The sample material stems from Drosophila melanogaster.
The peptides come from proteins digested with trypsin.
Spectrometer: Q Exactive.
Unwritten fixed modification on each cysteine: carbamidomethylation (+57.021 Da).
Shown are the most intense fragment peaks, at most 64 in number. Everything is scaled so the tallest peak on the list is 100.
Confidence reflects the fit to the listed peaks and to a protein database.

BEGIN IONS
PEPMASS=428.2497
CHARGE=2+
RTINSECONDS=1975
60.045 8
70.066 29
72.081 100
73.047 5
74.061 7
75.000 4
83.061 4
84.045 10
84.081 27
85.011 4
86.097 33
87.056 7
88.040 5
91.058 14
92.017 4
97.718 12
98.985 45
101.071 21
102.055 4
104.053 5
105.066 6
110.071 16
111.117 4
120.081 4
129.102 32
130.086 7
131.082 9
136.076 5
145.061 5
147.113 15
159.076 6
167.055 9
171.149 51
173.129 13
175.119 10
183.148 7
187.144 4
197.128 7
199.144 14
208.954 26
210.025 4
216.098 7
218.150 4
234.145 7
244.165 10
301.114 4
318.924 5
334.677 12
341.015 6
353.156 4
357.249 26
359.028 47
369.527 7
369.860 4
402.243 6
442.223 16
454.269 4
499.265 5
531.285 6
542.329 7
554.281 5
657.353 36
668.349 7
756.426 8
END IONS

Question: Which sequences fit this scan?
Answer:
1) VVDGQPLK	0.98

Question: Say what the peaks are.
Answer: 72.081 (Imm-V) | 171.149 (a2) | 657.353 (y6) | 86.097 (Imm-L/I) | 129.102 (y1-H2O) | 70.066 (Imm-P) | 84.081 (Imm-K-NH3) | 357.249 (y3) | 101.071 (Imm-Q) | 147.113 (y1) | 199.144 (b2) | 84.045 (Imm-Q-NH3) | 756.426 (y7) | 542.329 (y5) | 130.086 (y1-NH3) | 88.040 (Imm-D) | 301.114 (int DGQ)

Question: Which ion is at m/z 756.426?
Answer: m/z 756.426 is assigned as y7, that is, the last 7 residues (VDGQPLK), charge 1+.

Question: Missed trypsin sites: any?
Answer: There are none.

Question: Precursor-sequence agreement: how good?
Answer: Error -1.5 ppm vs. calculated m/z 428.2504.

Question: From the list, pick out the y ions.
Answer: y1, y3, y5, y6 and y7.